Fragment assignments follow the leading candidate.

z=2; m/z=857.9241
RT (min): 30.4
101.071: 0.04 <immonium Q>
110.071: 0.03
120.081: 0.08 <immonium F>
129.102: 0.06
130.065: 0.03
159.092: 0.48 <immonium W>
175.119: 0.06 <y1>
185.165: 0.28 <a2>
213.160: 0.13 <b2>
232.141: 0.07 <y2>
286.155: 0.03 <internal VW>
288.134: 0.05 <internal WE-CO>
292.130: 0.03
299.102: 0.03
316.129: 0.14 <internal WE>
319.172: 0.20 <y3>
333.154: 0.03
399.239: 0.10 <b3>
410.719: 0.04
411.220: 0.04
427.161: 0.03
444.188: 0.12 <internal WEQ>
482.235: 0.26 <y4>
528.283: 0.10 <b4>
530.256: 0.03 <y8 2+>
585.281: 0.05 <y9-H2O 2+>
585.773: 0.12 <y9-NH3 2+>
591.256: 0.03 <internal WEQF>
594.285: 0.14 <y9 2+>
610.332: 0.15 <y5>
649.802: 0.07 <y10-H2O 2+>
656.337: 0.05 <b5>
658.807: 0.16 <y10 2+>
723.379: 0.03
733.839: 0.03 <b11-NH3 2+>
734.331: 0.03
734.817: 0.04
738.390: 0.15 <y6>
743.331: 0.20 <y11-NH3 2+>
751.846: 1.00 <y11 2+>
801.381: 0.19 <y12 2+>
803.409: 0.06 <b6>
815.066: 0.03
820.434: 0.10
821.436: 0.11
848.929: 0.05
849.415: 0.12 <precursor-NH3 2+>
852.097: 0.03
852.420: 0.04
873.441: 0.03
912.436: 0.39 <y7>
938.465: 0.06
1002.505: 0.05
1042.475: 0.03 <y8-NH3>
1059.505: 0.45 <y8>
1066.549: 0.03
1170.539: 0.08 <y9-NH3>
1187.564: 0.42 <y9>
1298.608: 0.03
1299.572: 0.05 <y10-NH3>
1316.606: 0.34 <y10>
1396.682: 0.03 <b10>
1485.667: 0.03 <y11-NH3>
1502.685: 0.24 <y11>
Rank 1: LVWEQFC[+71.0371]QKYSGR
Match confidence: 90%
Runners-up: -
Modifications: propionamide on C7; Calculated mass: 1713.8297 Da; Precursor mass error: +2.3 ppm; Matched intensity: 87%; Source protein: Thioredoxin domain (Amuc_1841, B2UN47); Location: 220-232; Species: Akkermansia muciniphila; Observed mass: 1713.834 Da; Order not fixed by the main ion series: none

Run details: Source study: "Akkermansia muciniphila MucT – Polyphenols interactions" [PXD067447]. Source species: Akkermansia muciniphila ATCC BAA-835. Sample details: strain: MucT (ATCC BAA-835); material: cells; medium: basal medium; treatment: vehicle control; time: 21 h. The proteins underwent trypsin digestion. Note that the data were acquired on Orbitrap Exploris 480 with HCD fragmentation.